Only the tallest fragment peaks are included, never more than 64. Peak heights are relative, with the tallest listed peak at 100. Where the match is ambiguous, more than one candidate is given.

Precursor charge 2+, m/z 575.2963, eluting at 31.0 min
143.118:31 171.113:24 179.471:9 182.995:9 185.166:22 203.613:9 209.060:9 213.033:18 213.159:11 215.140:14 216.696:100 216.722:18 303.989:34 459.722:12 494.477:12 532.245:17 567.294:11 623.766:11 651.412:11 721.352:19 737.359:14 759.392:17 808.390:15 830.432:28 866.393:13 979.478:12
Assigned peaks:
737.359,y7
866.393,y8 +E
979.478,y9 +L
171.113,b2 +AV
143.118,a2
Sequences that fit:
  AVLEDM[Oxidation]TAVGK (confidence 0.90)
Formula: C48H84N12O18S | Monoisotopic mass: 1148.5747 Da | Error: +2.9 ppm | Intensity explained: 19% | Taxon: Danio rerio | Observed mass: 1148.578 Da

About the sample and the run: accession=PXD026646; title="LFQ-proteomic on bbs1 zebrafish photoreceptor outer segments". The analysed material came from Danio rerio. Conditions of this sample: material: photoreceptor outer segments (retina); genotype: wild type sibling; time: adult, 5 months; extract: sucrose gradient enriched outer segments. The peptides come from proteins digested with trypsin. Spectra were recorded on Q Exactive HF using HCD fragmentation.